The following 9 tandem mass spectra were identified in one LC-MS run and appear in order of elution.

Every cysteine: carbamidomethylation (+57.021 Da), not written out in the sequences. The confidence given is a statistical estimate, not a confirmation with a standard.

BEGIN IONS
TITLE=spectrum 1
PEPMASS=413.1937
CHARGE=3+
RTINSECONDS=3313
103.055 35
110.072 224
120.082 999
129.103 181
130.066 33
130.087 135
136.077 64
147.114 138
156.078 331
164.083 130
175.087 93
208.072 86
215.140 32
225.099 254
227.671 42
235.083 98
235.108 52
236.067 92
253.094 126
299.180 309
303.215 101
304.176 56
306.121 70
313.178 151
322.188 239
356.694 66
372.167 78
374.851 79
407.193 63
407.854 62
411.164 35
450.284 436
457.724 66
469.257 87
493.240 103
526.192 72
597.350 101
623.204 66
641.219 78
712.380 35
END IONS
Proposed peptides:
#1 N[+0.9840]HASDDFFRK (very high, 99%)
Fragment annotation: Imm-H at 110.072, Imm-F at 120.082, y1-H2O at 129.103, y1-NH3 at 130.087, y1 at 147.114, a2 at 225.099, b2-H2O at 235.083, b2-NH3 at 236.067, b2 at 253.094, y4^2 at 299.180, y2 at 303.215, int(FR) at 304.176, b3-H2O at 306.121, y5^2 at 356.694, y9^3 at 374.851, p-H2O^3 at 407.193, b4 at 411.164, y3 at 450.284, y7^2 at 457.724, y8^2 at 493.240, b5 at 526.192, y4 at 597.350, b6-H2O at 623.204, b6 at 641.219, y5 at 712.380

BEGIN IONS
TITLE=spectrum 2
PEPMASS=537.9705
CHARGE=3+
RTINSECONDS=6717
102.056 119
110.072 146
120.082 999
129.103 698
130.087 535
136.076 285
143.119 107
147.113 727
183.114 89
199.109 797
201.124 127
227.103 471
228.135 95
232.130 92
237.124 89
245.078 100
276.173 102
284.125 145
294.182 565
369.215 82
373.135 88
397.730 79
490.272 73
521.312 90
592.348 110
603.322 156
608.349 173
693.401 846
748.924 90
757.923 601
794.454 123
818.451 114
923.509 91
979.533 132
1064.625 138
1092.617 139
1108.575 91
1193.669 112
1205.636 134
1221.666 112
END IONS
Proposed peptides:
#1 PEGLLRQPEAGGIFK (very high, 99%)
Fragment annotation: Imm-E at 102.056, Imm-F at 120.082, y1-H2O at 129.103, y1-NH3 at 130.087, y1 at 147.113, a2 at 199.109, b2 at 227.103, int(GGI) at 228.135, y2-H2O at 276.173, b3 at 284.125, y2 at 294.182, b7^2 at 397.730, y5 at 521.312, y6 at 592.348, b12^2 at 603.322, y11^2 at 608.349, y13^2 at 693.401, y14-H2O^2 at 748.924, y14^2 at 757.923, b7 at 794.454, y8 at 818.451, b12 at 1205.636

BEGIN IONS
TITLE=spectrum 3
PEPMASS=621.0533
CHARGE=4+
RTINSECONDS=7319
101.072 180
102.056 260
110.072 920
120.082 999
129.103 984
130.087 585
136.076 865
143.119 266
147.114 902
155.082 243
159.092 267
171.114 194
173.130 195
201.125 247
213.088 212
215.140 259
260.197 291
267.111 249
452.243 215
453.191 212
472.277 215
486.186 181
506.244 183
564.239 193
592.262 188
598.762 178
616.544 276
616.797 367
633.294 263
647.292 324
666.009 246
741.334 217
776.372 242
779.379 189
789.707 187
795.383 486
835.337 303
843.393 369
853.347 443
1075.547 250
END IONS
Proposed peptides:
#1 PGTDDGRFYFHLGDAMQRVGNK (high, 90%)
Fragment annotation: Imm-Q at 101.072, Imm-H at 110.072, Imm-F at 120.082, y1-H2O at 129.103, y1-NH3 at 130.087, Imm-Y at 136.076, int(LG-CO) at 143.119, y1 at 147.114, b2 at 155.082, int(LG) at 171.114, y8^2 at 452.243, b5 at 486.186, p-H2O^4 at 616.544, p-NH3^4 at 616.797, b11^2 at 647.292, y17^3 at 666.009, y20^3 at 776.372, y21^3 at 795.383, y10 at 1075.547

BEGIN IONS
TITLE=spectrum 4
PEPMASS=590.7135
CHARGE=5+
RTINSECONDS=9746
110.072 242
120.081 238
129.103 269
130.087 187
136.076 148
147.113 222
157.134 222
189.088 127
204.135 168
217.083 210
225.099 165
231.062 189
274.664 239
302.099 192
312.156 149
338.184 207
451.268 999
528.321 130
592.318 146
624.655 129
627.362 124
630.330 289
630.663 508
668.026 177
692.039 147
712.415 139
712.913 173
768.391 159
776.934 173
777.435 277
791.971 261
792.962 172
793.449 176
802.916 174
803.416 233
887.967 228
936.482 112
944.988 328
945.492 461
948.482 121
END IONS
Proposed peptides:
#1 HSLLPVDDAINGLSEEQRQLRQTMAK (high, 90%)
Fragment annotation: Imm-H at 110.072, y1-H2O at 129.103, y1-NH3 at 130.087, y1 at 147.113, int(SE-CO) at 189.088, int(SE) at 217.083, b2 at 225.099, int(DD) at 231.062, b5^2 at 274.664, int(DDA) at 302.099, int(PVD) at 312.156, b3 at 338.184, b4 at 451.268, y15^3 at 592.318, y16^3 at 630.330, y16^3 iso1 at 630.663, y17^3 at 668.026, y20^3 at 768.391, y13^2 at 802.916, y13^2 iso1 at 803.416, y15^2 at 887.967, y16-NH3^2 at 936.482, y16^2 at 944.988, y16^2 iso1 at 945.492, b9 at 948.482

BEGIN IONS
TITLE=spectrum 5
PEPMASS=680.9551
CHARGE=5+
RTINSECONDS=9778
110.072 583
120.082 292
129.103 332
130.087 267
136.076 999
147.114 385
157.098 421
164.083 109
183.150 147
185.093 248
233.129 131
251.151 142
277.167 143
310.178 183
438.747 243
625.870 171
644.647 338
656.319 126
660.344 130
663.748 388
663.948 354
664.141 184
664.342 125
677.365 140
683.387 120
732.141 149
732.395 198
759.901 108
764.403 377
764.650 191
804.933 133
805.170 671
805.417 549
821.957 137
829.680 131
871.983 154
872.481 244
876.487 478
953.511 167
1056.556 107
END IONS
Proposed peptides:
#1 SPYEISRAPDELHYTYLDTFGRPVIVAYK (high, 90%)
Fragment annotation: Imm-H at 110.072, Imm-F at 120.082, y1-H2O at 129.103, y1-NH3 at 130.087, Imm-Y at 136.076, y1 at 147.114, a2 at 157.098, b2 at 185.093, y2 at 310.178, y11^2 at 625.870, y12^2 at 683.387, y15^2 at 871.983, y15^2 iso1 at 872.481, y16^2 at 953.511

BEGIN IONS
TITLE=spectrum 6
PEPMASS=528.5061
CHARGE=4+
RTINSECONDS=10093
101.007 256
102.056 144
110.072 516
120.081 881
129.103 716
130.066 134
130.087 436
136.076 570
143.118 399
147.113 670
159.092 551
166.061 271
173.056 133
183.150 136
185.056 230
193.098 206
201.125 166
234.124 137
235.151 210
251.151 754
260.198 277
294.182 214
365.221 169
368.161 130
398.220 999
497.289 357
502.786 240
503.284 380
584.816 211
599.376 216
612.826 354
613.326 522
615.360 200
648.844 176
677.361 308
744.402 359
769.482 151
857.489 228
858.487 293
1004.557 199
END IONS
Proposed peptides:
#1 [+43.0058]-ETEKNNGAGYFLEHLAFK (high, 90%)
Fragment annotation: Imm-E at 102.056, Imm-H at 110.072, Imm-F at 120.081, y1-H2O at 129.103, y1-NH3 at 130.087, Imm-Y at 136.076, y1 at 147.113, b1 at 173.056, y2 at 294.182, y3 at 365.221, int(GYF) at 368.161, y8^2 at 502.786, y10^2 at 612.826, y10^2 iso1 at 613.326, y5 at 615.360, y6 at 744.402, y7 at 857.489, y8 at 1004.557

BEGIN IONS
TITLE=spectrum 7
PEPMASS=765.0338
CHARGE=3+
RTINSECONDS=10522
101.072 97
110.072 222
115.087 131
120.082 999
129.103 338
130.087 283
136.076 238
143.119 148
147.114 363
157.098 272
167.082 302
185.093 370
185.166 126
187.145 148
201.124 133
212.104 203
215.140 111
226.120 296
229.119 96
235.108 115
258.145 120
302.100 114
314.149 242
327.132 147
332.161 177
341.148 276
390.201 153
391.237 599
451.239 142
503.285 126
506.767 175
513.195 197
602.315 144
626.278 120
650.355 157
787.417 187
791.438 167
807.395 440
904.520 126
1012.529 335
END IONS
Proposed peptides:
#1 PSFFSNPQDFNPQHFLNEK (very high, 99%)
Fragment annotation: Imm-Q at 101.072, Imm-H at 110.072, Imm-F at 120.082, y1-H2O at 129.103, y1-NH3 at 130.087, y1 at 147.114, a2 at 157.098, b2-H2O at 167.082, b2 at 185.093, int(NP) at 212.104, int(PQ) at 226.120, int(SF) at 235.108, y2-H2O at 258.145, b3-H2O at 314.149, b3 at 332.161, int(PQD) at 341.148, y3 at 390.201, y4 at 503.285, y8^2 at 506.767, y5 at 650.355, y6 at 787.417, y13^2 at 807.395, y8 at 1012.529

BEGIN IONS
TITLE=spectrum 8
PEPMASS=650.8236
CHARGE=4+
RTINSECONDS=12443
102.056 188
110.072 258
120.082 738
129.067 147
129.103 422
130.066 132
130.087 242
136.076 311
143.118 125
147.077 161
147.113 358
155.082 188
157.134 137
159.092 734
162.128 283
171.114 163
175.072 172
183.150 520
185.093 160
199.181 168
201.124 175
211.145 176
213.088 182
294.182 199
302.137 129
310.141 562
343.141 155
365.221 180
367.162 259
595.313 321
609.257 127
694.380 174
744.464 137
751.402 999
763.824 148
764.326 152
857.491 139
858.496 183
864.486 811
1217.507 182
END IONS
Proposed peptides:
#1 SSWWTHVEM[+15.9949]GPPDPILGVTEAFK (high, 90%)
Fragment annotation: Imm-E at 102.056, Imm-H at 110.072, Imm-F at 120.082, y1-H2O at 129.103, y1-NH3 at 130.087, int(LG-CO) at 143.118, a2 at 147.077, y1 at 147.113, int(GP) at 155.082, Imm-W at 159.092, int(LG) at 171.114, b2 at 175.072, int(PI-CO) at 183.150, int(PD-CO) at 185.093, int(VT) at 201.124, int(PI) at 211.145, int(PD) at 213.088, y2 at 294.182, int(TEA) at 302.137, int(PPD) at 310.141, b3-H2O at 343.141, y3 at 365.221, int(GPPD) at 367.162, y5 at 595.313, b10^2 at 609.257, y6 at 694.380, y7 at 751.402, b13^2 at 763.824, b13^2 iso1 at 764.326, y8 at 864.486, b10 at 1217.507

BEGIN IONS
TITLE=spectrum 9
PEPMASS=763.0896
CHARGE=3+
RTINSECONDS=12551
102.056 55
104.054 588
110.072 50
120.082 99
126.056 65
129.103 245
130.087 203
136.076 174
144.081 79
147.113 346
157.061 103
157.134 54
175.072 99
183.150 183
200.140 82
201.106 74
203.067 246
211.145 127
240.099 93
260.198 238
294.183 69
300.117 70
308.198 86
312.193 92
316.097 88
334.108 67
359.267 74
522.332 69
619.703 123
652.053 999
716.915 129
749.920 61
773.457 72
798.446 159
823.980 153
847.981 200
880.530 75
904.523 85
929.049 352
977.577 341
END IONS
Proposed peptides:
#1 SDMPPLTLEGIQDRVLYVLK (very high, 99%)
Fragment annotation: Imm-E at 102.056, Imm-M at 104.054, y1-H2O at 129.103, y1-NH3 at 130.087, Imm-Y at 136.076, y1 at 147.113, a2 at 175.072, int(PL-CO) at 183.150, b2 at 203.067, int(PL) at 211.145, y2 at 260.198, int(PLT-H2O) at 294.183, int(PPL) at 308.198, int(PLT) at 312.193, b3-H2O at 316.097, b3 at 334.108, y3 at 359.267, y4 at 522.332, y17^3 at 652.053, y12^2 at 716.915, y13^2 at 773.457, y14^2 at 823.980, y15^2 at 880.530, y16^2 at 929.049, y17^2 at 977.577

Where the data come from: The analysed material came from Homo sapiens. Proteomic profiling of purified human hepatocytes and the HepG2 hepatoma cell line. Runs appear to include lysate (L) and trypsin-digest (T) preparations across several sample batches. Sample details: method: Q Exactive, LC-MS/MS. Tandem mass spectra were obtained by HCD.